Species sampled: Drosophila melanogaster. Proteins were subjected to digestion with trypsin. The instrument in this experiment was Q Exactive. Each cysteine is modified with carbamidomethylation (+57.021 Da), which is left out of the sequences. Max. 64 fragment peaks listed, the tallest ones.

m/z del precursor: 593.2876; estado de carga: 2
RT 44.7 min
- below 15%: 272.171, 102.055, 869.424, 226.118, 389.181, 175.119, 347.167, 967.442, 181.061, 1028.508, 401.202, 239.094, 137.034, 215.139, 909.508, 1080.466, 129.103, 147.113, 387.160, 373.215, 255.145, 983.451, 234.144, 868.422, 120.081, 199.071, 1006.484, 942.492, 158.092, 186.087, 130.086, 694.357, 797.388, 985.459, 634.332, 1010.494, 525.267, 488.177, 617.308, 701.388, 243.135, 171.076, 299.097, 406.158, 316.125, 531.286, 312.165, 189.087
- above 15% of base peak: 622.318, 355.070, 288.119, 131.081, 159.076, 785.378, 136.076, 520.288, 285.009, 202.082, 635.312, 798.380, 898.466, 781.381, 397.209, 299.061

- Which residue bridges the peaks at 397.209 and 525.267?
  The gap is 128.058, which matches glutamine (Q), residue mass 128.059.

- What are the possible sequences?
  SAELYPQYSK
Match probability: 0.90

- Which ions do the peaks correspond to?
  622.318 y5; 288.119 b3; 131.081 a2; 159.076 b2; 785.378 y6; 136.076 imm(Y); 898.466 y7; 397.209 y3; 102.055 imm(E); 226.118 int. PQ; 389.181 int. YPQ; 401.202 b4; 215.139 int. EL-CO; 129.103 y1-H2O; 147.113 y1; 234.144 y2; 130.086 y1-NH3; 525.267 y4; 243.135 int. EL

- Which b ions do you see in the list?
  b2, b3 and b4.

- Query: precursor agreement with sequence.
  We calculate m/z 593.2930, so the error is -9.0 ppm.

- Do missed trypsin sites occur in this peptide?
  It has none.

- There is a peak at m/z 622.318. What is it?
  m/z 622.318 corresponds to y5, i.e. the last 5 residues (PQYSK), charge 1+.